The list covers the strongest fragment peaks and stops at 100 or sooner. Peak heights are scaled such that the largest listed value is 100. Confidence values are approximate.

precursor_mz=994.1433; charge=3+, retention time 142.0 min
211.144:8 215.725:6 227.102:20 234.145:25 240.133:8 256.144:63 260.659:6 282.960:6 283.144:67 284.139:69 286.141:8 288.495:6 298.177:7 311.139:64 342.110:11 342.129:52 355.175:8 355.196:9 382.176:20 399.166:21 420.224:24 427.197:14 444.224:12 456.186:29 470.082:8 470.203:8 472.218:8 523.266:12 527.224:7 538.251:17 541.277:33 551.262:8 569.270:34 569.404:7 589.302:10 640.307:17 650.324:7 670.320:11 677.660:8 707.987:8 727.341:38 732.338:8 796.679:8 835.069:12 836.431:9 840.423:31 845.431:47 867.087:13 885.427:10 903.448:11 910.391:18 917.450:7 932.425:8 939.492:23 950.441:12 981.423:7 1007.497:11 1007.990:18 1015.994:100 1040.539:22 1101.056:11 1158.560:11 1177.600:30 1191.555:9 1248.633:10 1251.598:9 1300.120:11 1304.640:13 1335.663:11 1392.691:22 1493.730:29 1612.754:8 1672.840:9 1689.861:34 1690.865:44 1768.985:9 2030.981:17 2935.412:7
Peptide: YFAPWN[Deamidated]GIPEDPVTGSAHTVLGSYWSK (firm, 98%)
Elemental formula: C140H194N32O41 | Bonds covered: 19 of 26 | Observed mass: 2979.408 Da | Order taken from the database: Y1-F2, G7-I8, P9-D11, P12-V13, S23-Y24, S26-K27
Fragment assignments: [(211.144, "int(IP)"), (227.102, "int(PE)"), (234.145, "y2"), (256.144, "int(PW-CO)"), (283.144, "a2"), (284.139, "int(PW)"), (286.141, "int(N[Deamidated]GI)"), (298.177, "int(PVT)"), (311.139, "b2"), (342.129, "int(PED)"), (355.175, "int(APW)"), (355.196, "int(PVTG)"), (382.176, "b3"), (399.166, "int(PWN[Deamidated])"), (420.224, "y3"), (456.186, "int(PWN[Deamidated]G)"), (470.203, "int(APWN[Deamidated])"), (472.218, "int(WN[Deamidated]GI)"), (538.251, "int(PEDPV)"), (569.270, "int(PWN[Deamidated]GI)"), (589.302, "y10^2+"), (670.320, "y5"), (727.341, "y6"), (836.431, "y16-H2O^2+"), (840.423, "y7"), (845.431, "y16^2+"), (867.087, "y24^3+"), (932.425, "b8-H2O"), (939.492, "y8"), (950.441, "b8"), (1015.994, "y19^2+"), (1040.539, "y9"), (1101.056, "y21^2+"), (1158.560, "y22^2+"), (1177.600, "y10"), (1248.633, "y11"), (1251.598, "y23^2+"), (1300.120, "y24^2+"), (1335.663, "y12"), (1392.691, "y13"), (1493.730, "y14"), (1672.840, "y16-NH3"), (1689.861, "y16"), (1690.865, "y16 iso1"), (2030.981, "y19")]

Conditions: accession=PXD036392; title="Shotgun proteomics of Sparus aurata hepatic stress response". Organism of origin: Sparus aurata. Proteins were proteolysed with trypsin. Instrument: Q Exactive.